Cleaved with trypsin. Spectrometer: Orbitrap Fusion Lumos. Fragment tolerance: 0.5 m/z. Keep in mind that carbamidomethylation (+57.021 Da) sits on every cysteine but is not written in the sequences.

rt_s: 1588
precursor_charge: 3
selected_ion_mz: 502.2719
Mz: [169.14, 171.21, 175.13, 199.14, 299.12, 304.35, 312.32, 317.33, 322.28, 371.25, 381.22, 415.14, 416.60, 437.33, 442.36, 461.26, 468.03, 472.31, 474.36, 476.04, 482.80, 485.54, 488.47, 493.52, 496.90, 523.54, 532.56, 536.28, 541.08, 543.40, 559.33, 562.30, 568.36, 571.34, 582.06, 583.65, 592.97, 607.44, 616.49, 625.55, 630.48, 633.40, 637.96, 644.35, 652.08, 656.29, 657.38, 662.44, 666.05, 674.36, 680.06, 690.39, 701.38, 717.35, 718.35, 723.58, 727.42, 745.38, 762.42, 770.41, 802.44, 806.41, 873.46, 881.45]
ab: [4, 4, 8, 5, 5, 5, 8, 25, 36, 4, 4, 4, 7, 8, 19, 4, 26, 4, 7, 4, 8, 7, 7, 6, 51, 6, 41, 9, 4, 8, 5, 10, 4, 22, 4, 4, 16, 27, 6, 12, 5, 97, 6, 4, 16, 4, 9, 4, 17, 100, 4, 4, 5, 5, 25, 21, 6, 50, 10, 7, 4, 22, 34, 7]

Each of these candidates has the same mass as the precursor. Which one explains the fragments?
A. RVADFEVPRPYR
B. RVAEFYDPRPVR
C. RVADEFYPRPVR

Candidate C. A count of matched b and y ions gives 9 for A, 8 for B and 13 for C.

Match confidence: 99%
Annotation:
175.13: y1
371.25: y3
468.03: y7^2
312.32: y7^3
532.56: y8^2
625.55: y10^2
442.36: b4
571.34: b5
718.35: b6
881.45: b7
607.44: y5-NH3 or b10-H2O^2
666.05: b11^2 or y11-H2O^2